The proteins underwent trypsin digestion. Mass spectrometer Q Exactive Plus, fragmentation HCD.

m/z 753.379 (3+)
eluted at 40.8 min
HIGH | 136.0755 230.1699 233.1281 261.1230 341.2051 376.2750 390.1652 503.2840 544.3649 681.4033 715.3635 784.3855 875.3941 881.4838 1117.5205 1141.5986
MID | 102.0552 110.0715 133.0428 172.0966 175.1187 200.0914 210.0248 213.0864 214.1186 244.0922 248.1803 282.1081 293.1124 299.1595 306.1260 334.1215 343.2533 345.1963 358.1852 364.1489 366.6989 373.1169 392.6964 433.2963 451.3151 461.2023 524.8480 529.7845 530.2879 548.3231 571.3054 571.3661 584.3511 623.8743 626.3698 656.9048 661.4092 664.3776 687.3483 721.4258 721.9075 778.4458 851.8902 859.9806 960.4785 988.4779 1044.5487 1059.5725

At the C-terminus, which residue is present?
Arginine, R.

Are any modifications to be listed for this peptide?
Reportable modification: yes; a TMT 6/10/11-plex tag on the N-terminus, carbamidomethylation on C2 and carbamidomethylation on C5.

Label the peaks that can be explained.
175.1187 y(1)
584.3511 y(5)
681.4033 y(6)
341.2051 y(6)++
881.4838 y(8)
1044.5487 y(9)
1141.5986 y(10)
571.3054 y(10)++
343.2533 b(1)
503.2840 b(2)
715.3635 b(4)
875.3941 b(5)
988.4779 b(6)
1117.5205 b(7)
664.3776 y(6)-NH3
960.4785 a(6)
213.0864 internal PD
233.1281 internal PY-CO
261.1230 internal PY
293.1124 internal YE
364.1489 internal YEA
373.1169 internal C(+57.02)PD
390.1652 internal EPY
461.2023 internal PYEA
102.0552 imm(E)
133.0428 imm(C(cam))
136.0755 imm(Y)
230.1699 tag ion

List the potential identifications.
(+229.16)-IC(+57.02)PDC(+57.02)IEPYEAPPQALR
Est. probability: 0.99
Alternative assignments: nothing close

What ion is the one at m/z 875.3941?
The m/z 875.3941 peak is b(5), meaning the first 5 residues (ICPDC), charge 1+.

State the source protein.
General secretion pathway protein GspE (E8L03_18290, A0ABX6NL46), residues 460 to 476 (other genes whose proteins hold it: 1).

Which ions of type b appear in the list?
b1, b2, b4, b5, b6 and b7.

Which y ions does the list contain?
y1, y5, y6, y8, y9 and y10.